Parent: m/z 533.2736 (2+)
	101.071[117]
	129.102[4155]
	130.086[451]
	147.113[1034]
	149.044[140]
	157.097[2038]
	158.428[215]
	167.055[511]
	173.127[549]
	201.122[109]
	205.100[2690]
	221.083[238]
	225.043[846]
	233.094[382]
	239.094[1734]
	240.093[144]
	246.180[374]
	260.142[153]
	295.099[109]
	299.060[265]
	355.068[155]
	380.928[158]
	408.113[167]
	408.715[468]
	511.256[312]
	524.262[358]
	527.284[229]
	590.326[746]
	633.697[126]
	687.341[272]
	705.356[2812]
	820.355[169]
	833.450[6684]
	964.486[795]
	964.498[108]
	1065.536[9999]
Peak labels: y1 at 147.113 | y2 at 246.180 | y5 at 590.326 | y6 at 705.356 | y7 at 833.450 | y8 at 964.486 | b2 at 233.094 | b7 at 820.355 | y1-H2O at 129.102 | y1-NH3 at 130.086 | y6-H2O at 687.341 | y7-NH3++ at 408.715 | a2 at 205.100 | p-H2O++ at 524.262 | p at 1065.536 | int. TV-CO at 173.127 | int. TV at 201.122 | int. MK at 260.142
Interpretation: TMKDGWTVK
Posterior probability: 99%
Chemical formula: C47H76N12O14S | Monoisotopic mass: 1064.5325 Da | Bonds covered: 6 of 8 | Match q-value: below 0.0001 | Source protein: Methionine aminopeptidase (map, P0AE20) | Residues: 216-224 | Organism: Escherichia coli | Observed mass: 1064.533 Da

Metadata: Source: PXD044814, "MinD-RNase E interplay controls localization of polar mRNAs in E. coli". The sample was obtained from Escherichia coli. Recorded for this sample: strain: chi1488 (minicell-producing); material: minicells (cell poles); extract: anti-GFP pull-down of MS2-GFP-bound RNA, on-bead tryptic digest. Digestion: trypsin. Spectra were acquired on Q Exactive Plus. These are deconvoluted peaks, so an ion of higher charge, the precursor included, can appear at its 1+ m/z.